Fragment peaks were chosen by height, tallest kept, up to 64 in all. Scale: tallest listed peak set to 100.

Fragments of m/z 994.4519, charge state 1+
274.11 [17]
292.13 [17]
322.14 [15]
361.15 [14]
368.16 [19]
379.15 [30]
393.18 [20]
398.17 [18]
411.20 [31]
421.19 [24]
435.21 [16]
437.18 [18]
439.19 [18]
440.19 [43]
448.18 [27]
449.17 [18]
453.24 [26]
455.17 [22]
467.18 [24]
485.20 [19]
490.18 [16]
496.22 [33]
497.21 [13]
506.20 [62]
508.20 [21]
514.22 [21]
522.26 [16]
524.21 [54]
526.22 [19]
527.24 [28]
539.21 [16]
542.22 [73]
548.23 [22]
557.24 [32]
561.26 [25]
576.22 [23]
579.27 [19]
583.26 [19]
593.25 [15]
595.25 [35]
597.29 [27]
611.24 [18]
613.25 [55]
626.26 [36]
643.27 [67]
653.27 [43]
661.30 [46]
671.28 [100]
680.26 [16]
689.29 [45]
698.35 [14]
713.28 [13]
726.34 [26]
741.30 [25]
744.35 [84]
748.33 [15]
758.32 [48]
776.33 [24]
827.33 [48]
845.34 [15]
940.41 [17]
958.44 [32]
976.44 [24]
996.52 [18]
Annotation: 274.11 int. FGS-H2O | 292.13 int. FGS | 322.14 int. SFS | 368.16 int. YFG | 379.15 int. GSFS | 398.17 b3 | 435.21 y4-H2O | 437.18 b4-H2O | 439.19 int. FGSF | 453.24 y4 | 514.22 a5 | 522.26 y5-H2O | 524.21 b5-H2O | 542.22 b5 | 579.27 y6-H2O | 597.29 y6 | 661.30 a6 | 671.28 b6-H2O | 689.29 b6 | 726.34 y7-H2O | 744.35 y7 | 748.33 a7 | 758.32 b7-H2O | 776.33 b7 | 845.34 b8-H2O | 976.44 p-H2O
Rank 1: SYFGSFSSL
Reliability: firm
Other candidates: none close
Theoretical neutral mass: 993.4444 Da
Mass error: +0.3 ppm
Share of listed intensity explained: 45%
Cleavages seen: 5 of 8
Source protein: Run domain Beclin-1-interacting and cysteine-rich domain-containing protein (RUBCN, Q92622)
Protein positions: 225-233
Species: Homo sapiens
Order taken from the database: S1-Y2, G4-S5, S8-L9

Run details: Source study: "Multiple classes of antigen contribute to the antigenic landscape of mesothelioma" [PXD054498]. Sample organism: Homo sapiens. Sample details: material: pleural effusion cells; clinical group: epithelioid malignant pleural mesothelioma; extract: HLA class I peptides (W6/32 immunoprecipitation). No protease digestion was performed before the peptides were measured. Instrument = Bruker Daltonics timsTOF series.